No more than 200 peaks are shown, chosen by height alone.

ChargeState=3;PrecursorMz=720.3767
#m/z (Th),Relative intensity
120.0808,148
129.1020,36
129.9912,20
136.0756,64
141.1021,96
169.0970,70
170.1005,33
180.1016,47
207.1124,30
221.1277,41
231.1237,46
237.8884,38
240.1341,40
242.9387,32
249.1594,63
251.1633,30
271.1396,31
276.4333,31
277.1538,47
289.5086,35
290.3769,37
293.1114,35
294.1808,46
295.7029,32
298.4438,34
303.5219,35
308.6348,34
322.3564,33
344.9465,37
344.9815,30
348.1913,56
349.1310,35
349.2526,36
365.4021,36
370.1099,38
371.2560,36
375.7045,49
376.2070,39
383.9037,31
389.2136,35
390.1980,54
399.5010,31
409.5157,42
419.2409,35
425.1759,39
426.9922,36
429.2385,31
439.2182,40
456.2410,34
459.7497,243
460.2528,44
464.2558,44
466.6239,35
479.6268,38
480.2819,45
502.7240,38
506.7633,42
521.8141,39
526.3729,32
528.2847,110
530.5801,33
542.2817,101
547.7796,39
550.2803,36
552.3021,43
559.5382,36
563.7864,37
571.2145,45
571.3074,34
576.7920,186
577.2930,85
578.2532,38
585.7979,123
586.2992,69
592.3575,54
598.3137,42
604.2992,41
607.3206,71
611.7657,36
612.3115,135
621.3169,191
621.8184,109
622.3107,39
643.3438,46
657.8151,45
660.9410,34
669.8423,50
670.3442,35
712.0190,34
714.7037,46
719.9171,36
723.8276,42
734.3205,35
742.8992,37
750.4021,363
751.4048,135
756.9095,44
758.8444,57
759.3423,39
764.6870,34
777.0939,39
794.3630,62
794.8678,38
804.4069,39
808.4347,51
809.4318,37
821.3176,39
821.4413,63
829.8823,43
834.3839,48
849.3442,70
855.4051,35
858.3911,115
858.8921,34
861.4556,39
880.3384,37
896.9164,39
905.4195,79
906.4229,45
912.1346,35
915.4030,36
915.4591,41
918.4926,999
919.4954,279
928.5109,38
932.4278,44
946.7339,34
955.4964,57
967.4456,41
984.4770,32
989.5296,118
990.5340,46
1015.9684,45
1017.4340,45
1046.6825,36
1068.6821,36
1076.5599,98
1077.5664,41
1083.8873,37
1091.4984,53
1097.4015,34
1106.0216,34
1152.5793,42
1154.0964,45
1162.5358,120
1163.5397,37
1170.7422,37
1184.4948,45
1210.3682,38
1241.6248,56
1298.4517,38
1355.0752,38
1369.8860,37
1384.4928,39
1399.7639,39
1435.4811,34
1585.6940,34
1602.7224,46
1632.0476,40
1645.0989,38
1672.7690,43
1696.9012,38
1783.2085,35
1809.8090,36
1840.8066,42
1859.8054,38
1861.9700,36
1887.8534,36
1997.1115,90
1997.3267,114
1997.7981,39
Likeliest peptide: GKHVGIDTFGASAPAPTLYEK
Certainty: almost certain
Could also be: n/a
Mods: none
Chemical formula: C98H151N25O30
Calculated monoisotopic mass: 2158.1059 Da
Matched intensity: 47%
Backbone bonds with an ion: 11 of 20
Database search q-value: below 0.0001
Source protein: transketolase (CHLRE_02g080200v5, A8IAN1)
Position in protein: 680-700
Organism: Chlamydomonas reinhardtii
Observed mass: 2158.108 Da
Matched peaks:
* 120.0808 = F immonium
* 129.1020 = y1-H2O
* 136.0756 = Y immonium
* 169.0970 = b2-NH3
* 240.1341 = int. APA
* 249.1594 = int. LY-CO
* 277.1538 = int. LY
* 293.1114 = int. YE
* 375.7045 = y6++
* 376.2070 = y6++ isotope
* 439.2182 = y3
* 459.7497 = y8++
* 460.2528 = y8++ isotope
* 480.2819 = int. PAPTL
* 506.7633 = b10++
* 542.2817 = b11++
* 552.3021 = y4
* 576.7920 = b12-H2O++
* 577.2930 = b12-H2O++ isotope
* 585.7979 = b12++
* 586.2992 = b12++ isotope
* 592.3575 = b6
* 604.2992 = int. PTLYE
* 612.3115 = b13-H2O++
* 621.3169 = b13++
* 621.8184 = b13++ isotope
* 643.3438 = int. PAPTLY
* 669.8423 = b14++
* 670.3442 = b14++ isotope
* 714.7037 = precursor-NH3+++
* 750.4021 = y6
* 751.4048 = y6 isotope
* 804.4069 = b17++
* 808.4347 = b8
* 809.4318 = b8 isotope
* 821.4413 = y7
* 918.4926 = y8
* 919.4954 = y8 isotope
* 955.4964 = b9
* 989.5296 = y9
* 990.5340 = y9 isotope
* 1076.5599 = y10
* 1077.5664 = y10 isotope
* 1152.5793 = b12-H2O
* 1241.6248 = b13

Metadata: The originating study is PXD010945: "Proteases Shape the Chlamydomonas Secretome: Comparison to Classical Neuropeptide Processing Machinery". The sample under study is from Chlamydomonas reinhardtii. Sample details: material: soluble secretome of mating gametes; extract: SDS-PAGE gel slice, tryptic digest. The peptides come from proteins digested with trypsin. Mass spectrometer: Orbitrap Fusion.